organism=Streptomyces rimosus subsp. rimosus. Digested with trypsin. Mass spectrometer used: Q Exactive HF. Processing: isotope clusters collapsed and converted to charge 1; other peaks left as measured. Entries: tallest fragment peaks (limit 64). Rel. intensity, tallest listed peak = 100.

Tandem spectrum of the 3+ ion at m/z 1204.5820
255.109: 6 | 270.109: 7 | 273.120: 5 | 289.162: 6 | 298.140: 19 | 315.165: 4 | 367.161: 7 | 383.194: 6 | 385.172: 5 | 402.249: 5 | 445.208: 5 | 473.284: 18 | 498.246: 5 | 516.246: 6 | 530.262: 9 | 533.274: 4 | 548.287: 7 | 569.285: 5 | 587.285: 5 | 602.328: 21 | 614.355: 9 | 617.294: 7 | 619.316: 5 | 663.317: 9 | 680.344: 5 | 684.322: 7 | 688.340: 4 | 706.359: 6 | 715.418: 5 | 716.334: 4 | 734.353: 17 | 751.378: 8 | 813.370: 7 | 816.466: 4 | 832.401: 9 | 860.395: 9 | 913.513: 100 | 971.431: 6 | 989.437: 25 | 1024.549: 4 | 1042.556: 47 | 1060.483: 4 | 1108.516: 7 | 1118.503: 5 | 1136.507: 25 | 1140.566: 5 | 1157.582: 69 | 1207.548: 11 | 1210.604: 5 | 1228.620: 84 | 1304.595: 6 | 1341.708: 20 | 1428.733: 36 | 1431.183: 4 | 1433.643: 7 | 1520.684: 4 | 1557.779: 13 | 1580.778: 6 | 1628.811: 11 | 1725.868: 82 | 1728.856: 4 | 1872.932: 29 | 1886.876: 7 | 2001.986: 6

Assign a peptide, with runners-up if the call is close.
ANSLFFAPGDLFSGWEFPAESLADEPTIEALNR
ID confidence: 0.99

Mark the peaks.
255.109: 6 b3-18 | 270.109: 7 internal PGD | 273.120: 5 b3 | 289.162: 6 y2 | 298.140: 19 internal PAE | 315.165: 4 internal NSL | 367.161: 7 none | 383.194: 6 internal PGDL | 385.172: 5 internal PAES | 402.249: 5 y3 | 445.208: 5 internal EFPA | 473.284: 18 y4 | 498.246: 5 none | 516.246: 6 b5-17 | 530.262: 9 internal PGDLF | 533.274: 4 b5 | 548.287: 7 none | 569.285: 5 none | 587.285: 5 none | 602.328: 21 y5 | 614.355: 9 none | 617.294: 7 internal PGDLFS | 619.316: 5 none | 663.317: 9 b6-17 | 680.344: 5 b6 | 684.322: 7 none | 688.340: 4 none | 706.359: 6 y13-17^2+ | 715.418: 5 y6 | 716.334: 4 none | 734.353: 17 b7-17 | 751.378: 8 b7 | 813.370: 7 none | 816.466: 4 y7 | 832.401: 9 none | 860.395: 9 none | 913.513: 100 y8 | 971.431: 6 none | 989.437: 25 none | 1024.549: 4 y9-18 | 1042.556: 47 y9 | 1060.483: 4 none | 1108.516: 7 none | 1118.503: 5 none | 1136.507: 25 none | 1140.566: 5 y10-17 | 1157.582: 69 y10 | 1207.548: 11 none | 1210.604: 5 y11-18 | 1228.620: 84 y11 | 1304.595: 6 none | 1341.708: 20 y12 | 1428.733: 36 y13 | 1431.183: 4 y26^2+ | 1433.643: 7 none | 1520.684: 4 none | 1557.779: 13 y14 | 1580.778: 6 none | 1628.811: 11 y15 | 1725.868: 82 y16 | 1728.856: 4 none | 1872.932: 29 y17 | 1886.876: 7 b17 | 2001.986: 6 y18

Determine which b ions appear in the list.
b3, b5, b6, b7 and b17.

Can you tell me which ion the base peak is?
m/z 913.513 represents y8, namely the last 8 residues (PTIEALNR), charge 1+.

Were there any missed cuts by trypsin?
No, none.

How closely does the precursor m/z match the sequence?
The deviation from the calculated m/z of 1204.5825 is -0.4 ppm.